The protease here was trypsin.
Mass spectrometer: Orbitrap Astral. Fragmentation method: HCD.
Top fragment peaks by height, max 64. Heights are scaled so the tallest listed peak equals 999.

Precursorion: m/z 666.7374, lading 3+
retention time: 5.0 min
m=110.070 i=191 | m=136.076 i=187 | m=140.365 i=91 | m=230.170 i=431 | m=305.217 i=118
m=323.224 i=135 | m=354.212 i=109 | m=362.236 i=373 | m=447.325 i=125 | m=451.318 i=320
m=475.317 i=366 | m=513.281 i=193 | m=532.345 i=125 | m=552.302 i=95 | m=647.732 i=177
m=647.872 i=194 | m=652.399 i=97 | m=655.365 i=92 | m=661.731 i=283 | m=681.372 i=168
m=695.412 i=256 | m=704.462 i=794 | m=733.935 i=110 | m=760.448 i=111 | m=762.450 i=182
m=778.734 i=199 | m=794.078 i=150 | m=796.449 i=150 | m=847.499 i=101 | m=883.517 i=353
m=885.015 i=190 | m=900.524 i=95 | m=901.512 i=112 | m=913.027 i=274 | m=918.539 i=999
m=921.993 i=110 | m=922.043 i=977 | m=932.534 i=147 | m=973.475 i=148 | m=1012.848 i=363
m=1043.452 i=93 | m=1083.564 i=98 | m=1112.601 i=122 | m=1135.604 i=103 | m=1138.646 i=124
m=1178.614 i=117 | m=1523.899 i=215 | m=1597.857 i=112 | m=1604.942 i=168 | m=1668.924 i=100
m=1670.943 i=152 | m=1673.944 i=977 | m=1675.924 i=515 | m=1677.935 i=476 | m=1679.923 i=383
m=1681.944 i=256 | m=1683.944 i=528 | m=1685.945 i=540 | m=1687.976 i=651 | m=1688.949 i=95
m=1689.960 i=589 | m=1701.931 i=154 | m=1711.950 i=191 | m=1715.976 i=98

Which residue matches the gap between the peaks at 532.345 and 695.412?
A gap of 163.067 fits tyrosine (Y), residue mass 163.063.

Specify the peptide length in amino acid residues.
13 residues long.

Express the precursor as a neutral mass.
1997.190 Da; that is (m/z − 1.00728) times 3.

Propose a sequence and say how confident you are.
(+304.21)-GLGYTQTLRPGVK(+304.21) (firm)

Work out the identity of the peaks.
451.318 y1, 704.462 y4, 652.399 y9²⁺, 733.935 y10²⁺, 1523.899 y11, 762.450 y11²⁺, 362.236 b1, 475.317 b2, 532.345 b3, 695.412 b4, 796.449 b5, 1138.646 b8, 647.872 b9²⁺, 447.325 a2, 136.076 imm Y

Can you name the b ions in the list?
b1, b2, b3, b4, b5, b8 and b9.

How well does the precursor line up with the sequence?
Error in ppm: -0.8 (calculated m/z 666.7379).

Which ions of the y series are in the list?
y1, y4, y9, y10 and y11.